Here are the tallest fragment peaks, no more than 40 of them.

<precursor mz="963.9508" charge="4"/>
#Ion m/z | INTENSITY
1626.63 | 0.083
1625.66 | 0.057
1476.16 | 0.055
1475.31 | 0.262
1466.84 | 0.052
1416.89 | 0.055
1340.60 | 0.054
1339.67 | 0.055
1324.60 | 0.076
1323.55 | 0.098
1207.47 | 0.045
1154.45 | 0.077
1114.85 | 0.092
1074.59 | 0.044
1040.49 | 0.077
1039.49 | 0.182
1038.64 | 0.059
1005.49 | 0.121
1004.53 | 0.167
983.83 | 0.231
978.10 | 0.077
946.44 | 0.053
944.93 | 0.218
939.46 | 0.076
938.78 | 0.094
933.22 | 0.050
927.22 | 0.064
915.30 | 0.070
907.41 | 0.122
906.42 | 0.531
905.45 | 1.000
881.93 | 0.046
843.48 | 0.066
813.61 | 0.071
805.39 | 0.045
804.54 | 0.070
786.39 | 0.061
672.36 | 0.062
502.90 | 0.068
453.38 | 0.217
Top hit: (tmt)-NAEQNGPVDGQGDNPGPQAAEQGTDTAVPS(fo)DSDK(tmt)
Estimated confidence: long shot
Lower-ranked matches: (tmt)-NAEQNGPVDGQGDNPGPQAAEQGTDTAVPSDS(fo)DK(tmt), long shot
Marked peaks, taking the likeliest candidate: [(453.38, "y6 2+"), (502.90, "y7 2+"), (672.36, "b4"), (786.39, "b5"), (843.48, "b6"), (905.45, "y6"), (906.42, "y6 iso1"), (938.78, "b17 2+"), (1004.53, "y7"), (1005.49, "y7 iso1"), (1038.64, "b19 2+"), (1039.49, "b8"), (1040.49, "b8 iso1"), (1114.85, "y20 2+"), (1154.45, "b9"), (1339.67, "b11"), (1340.60, "b11 iso1"), (1625.66, "b14")]

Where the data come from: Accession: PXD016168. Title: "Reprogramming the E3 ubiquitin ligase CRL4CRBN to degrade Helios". The sample originates from Homo sapiens. enzyme=trypsin. Which instrument and fragmentation? Orbitrap Fusion Lumos and CID. The fragment scans are low resolution (about ±0.5 m/z).